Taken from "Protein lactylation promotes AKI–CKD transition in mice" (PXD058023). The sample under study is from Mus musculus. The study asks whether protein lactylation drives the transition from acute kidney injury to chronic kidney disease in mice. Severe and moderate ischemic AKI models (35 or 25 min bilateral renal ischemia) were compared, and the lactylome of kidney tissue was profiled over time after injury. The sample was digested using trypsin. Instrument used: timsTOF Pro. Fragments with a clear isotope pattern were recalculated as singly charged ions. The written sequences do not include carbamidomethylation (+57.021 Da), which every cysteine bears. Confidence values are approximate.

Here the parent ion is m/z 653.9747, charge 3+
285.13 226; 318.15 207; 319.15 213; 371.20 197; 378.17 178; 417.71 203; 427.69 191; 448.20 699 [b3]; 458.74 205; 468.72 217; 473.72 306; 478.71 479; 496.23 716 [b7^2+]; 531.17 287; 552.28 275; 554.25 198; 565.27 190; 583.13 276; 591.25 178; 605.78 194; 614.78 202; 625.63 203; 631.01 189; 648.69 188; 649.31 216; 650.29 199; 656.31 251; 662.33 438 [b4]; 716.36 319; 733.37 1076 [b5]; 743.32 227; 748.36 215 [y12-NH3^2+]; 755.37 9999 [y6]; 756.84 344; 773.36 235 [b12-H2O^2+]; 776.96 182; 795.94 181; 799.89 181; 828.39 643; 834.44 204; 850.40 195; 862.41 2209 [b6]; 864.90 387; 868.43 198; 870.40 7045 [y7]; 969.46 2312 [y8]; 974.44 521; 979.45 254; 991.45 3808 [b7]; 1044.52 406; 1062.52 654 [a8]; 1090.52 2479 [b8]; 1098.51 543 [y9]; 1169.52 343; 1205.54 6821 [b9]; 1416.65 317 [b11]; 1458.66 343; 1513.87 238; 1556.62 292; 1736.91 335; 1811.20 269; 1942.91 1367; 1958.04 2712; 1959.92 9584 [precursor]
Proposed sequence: YFHK(hib)AEEVDPNFYSK
Confidence: 0.90
Formula: C92H126N20O28; Error: -1.4 ppm; Intensity explained: 76%; Bond coverage: 8 of 14; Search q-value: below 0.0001; Taxon: Mus musculus; Precursor neutral mass: 1958.902 Da; Residues the ladder does not order: Y1-H3, P10-N11, F12-K15